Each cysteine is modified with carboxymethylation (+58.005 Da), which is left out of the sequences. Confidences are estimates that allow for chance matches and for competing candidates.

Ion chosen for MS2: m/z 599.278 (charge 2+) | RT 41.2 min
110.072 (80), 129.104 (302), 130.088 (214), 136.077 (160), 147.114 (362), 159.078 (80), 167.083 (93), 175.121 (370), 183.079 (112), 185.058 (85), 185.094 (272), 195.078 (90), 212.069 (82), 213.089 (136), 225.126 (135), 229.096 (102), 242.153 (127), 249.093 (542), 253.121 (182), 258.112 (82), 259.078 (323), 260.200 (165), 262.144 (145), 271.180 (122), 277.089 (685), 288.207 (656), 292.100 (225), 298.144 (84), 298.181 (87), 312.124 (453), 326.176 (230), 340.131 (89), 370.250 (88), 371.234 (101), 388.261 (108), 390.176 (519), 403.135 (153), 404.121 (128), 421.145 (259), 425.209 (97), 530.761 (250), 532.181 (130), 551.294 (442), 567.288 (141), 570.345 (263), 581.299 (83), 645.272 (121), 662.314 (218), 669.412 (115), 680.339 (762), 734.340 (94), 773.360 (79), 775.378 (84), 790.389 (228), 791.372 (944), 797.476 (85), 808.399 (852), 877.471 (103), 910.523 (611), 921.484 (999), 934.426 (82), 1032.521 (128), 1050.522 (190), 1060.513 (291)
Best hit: M[+15.9949]EIQEM[+31.9898]QLK
Assignment confidence: 45%
Close rivals: M[+15.9949]ELQEM[+31.9898]QLK 45%
I/L variants: identical fragment masses.
Ions assigned (top candidate): 129.104 y1-18, 130.088 y1-17, 147.114 y1, 213.089 b2-64, 242.153 internal IQ, 249.093 a2, 258.112 internal QE, 259.078 b2-18, 260.200 y2, 277.089 b2, 292.100 internal M[+31.9898]Q, 326.176 b3-64, 370.250 y3-18, 371.234 y3-17, 388.261 y3, 390.176 b3, 403.135 internal QEM[+31.9898]-18, 421.145 internal QEM[+31.9898], 551.294 y4, 567.288 precursor-64^2, 680.339 y5, 790.389 y6-18, 791.372 y6-17, 808.399 y6, 921.484 y7, 1032.521 y8-18, 1050.522 y8

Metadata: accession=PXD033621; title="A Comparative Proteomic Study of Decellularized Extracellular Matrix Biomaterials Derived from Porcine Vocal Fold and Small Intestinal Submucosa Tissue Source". Material from Sus scrofa was analysed. Recorded for this sample: material: small intestinal submucosa; treatment: decellularized (commercial). Enzyme used for proteolysis: trypsin. Acquisition was done on Orbitrap Fusion.